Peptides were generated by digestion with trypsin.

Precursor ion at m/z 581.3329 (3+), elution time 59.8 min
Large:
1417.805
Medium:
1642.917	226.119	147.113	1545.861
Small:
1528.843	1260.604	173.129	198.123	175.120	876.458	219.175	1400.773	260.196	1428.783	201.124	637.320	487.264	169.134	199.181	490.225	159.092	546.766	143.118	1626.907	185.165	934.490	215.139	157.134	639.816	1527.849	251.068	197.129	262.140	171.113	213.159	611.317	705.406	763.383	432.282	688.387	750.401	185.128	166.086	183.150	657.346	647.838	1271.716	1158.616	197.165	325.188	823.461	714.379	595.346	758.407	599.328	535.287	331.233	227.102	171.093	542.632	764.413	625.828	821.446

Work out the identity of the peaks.
y1: 147.113
y2: 260.196
y3: 331.233
y4: 432.282
y5: 595.346
y12: 1417.805
y13: 1545.861
y14: 1642.917
b2: 197.129
b3: 325.188
y12-NH3: 1400.773
y13-H2O: 1527.849
y13-NH3: 1528.843
a2: 169.134
int AL-CO: 157.134
int AL: 185.128
int LV-CO: 185.165
int PQ-CO: 198.123
int LV: 213.159
int PQ: 226.119
int PE: 227.102
int PERLD: 611.317

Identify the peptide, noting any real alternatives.
1. VPQPERLDLVYTALK, 99%

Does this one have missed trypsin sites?
Missed sites: 1, after R6.